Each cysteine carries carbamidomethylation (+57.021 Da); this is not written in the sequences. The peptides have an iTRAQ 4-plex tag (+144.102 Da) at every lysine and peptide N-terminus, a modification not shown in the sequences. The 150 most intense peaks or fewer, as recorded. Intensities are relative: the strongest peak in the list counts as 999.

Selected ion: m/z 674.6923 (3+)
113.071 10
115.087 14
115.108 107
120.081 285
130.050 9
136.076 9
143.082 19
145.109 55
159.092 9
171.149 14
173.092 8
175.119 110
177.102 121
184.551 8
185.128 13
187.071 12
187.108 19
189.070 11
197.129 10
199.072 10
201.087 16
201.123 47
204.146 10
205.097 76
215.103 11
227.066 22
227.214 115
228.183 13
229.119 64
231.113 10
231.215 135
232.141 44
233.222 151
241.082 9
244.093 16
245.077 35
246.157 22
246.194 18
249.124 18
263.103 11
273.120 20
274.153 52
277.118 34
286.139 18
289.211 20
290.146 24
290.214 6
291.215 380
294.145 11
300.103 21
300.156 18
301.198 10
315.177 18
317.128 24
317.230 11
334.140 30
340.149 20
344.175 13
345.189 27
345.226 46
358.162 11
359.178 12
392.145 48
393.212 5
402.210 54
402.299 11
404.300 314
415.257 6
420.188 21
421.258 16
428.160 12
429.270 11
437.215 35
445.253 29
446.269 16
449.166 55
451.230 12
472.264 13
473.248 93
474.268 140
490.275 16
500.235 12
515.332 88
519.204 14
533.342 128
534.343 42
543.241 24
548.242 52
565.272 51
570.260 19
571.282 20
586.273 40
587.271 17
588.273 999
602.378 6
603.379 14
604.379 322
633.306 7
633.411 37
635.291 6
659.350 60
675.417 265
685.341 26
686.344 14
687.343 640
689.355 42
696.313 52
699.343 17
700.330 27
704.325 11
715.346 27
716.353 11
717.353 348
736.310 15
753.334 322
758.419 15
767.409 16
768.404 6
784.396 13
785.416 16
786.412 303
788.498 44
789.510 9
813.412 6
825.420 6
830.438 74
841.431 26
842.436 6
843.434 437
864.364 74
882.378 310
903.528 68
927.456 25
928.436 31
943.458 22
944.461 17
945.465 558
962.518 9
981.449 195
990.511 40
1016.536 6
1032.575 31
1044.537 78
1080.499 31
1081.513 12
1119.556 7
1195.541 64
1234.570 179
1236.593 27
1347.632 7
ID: EAGADVVGFEDLAAEIK (prob. 99%)
Chemical formula: C84[13C]6H144N20[15N]2O30
Theoretical neutral mass: 2021.0561 Da
Intensity explained: 57%
Bonds covered: 15 of 16
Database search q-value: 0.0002
Protein match: Large ribosomal subunit protein uL1 (rplA, Q5F5R2)
Residues: 89-105
Observed mass: 2021.055 Da
Order taken from the database: L12-A13
Assigned peaks:
* 588.273 = b5
* 687.343 = b6
* 843.434 = b8
* 291.215 = y1
* 604.379 = y4
* 404.300 = y2
* 786.412 = b7
* 120.081 = imm. F
* 1234.570 = b11
* 533.342 = y3
* 177.102 = int GF-CO
* 115.108 = reporter
* 473.248 = b4
* 515.332 = y3-H2O
* 205.097 = int GF
* 830.438 = y15-H2O(2+)
* 903.528 = y7
* 229.119 = int DL
* 659.350 = a6
* 145.109 = whole tag
* 449.166 = int GFED
* 402.210 = b3
* 274.153 = b1
* 392.145 = int FED
* 201.123 = int DL-CO
* 788.498 = y6
* 534.343 = y3 M+1
* 990.511 = b9
* 245.077 = int ED
* 277.118 = int FE
* 1032.575 = y8
* 334.140 = int GFE
* 445.253 = a4
* 345.189 = b2
* 246.157 = a1
* 227.066 = int ED-H2O
* 340.149 = int EDL-H2O
* 143.082 = int AA
* 187.108 = int DV-CO
* 570.260 = b5-H2O
* 286.139 = int ADV
* 300.156 = int DLA
* 249.124 = int FE-CO
* 201.087 = int AE
* 244.093 = int GAD
* 758.419 = a7
* 115.087 = int AA-CO
* 185.128 = int LA
* 187.071 = int AD
* 215.103 = int DV
* 358.162 = int EDL
* 173.092 = int AE-CO
* 825.420 = b8-H2O
Likely interfering peptide: SLENELDVVEGMQFDR [z=3] - y1 175.119, y2 290.146, b2 345.226, y3 437.215, b3 474.268, y4 565.272, y5 696.313, b5 717.353, y6 753.334, y7 882.378, b7 945.465, y8 981.449, b8 1044.537, y10 1195.541

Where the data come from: This one is from Neisseria gonorrhoeae. The sample: material: cells; medium: GC agar; time: 20 h growth; extract: whole-cell lysate, tryptic peptides; itraq channels: reference strain ATCC 49226 (114) and three cephalosporin-resistant clinical isolates (115, 116, 117). Proteolytic enzyme: trypsin. Measured on Q Exactive.